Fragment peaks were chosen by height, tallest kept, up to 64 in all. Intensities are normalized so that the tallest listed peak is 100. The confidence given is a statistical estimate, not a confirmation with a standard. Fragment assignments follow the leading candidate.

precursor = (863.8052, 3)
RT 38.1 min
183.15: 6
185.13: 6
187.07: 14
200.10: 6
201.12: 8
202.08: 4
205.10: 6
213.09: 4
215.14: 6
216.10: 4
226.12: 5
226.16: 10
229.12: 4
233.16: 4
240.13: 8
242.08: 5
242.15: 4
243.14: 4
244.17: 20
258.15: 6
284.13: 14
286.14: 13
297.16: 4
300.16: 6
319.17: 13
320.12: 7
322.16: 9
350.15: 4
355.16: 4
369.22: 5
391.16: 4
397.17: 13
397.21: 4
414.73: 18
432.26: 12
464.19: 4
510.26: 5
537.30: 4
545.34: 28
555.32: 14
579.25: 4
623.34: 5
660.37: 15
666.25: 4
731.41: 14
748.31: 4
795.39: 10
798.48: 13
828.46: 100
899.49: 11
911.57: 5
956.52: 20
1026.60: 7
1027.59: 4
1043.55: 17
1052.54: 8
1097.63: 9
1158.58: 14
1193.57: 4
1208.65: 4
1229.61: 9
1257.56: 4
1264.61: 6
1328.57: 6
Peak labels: 244.17 [y2], 798.48 [y7], 1097.63 [y10], 200.10 [b2], 297.16 [b3], 226.16 [y2-H2O], 555.32 [y5-H2O], 1208.65 [y11-NH3], 579.25 [b6-NH3]
Rank 1: QAPPSDLLGDLSGLQADLPKDLTPK
Conf.: 90%
Elemental formula: C114H189N29O39
Bond coverage: 5 of 24
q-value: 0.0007
From protein: LysM domain-containing protein (NITMOv2_2298, A0A0K2GCW8)
Protein positions: 131-155

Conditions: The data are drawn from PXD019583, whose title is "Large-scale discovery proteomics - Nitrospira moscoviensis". The biological source of the sample is Nitrospira moscoviensis. The sample: strain: M-1; genome: NZ_CP011801.1; material: cells; medium: NOB mineral salts medium with nitrite; setting: membrane bioreactor, steady state; extract: membrane protein fraction (DDM solubilised). Proteins were digested with trypsin. Source instrument: Q Exactive.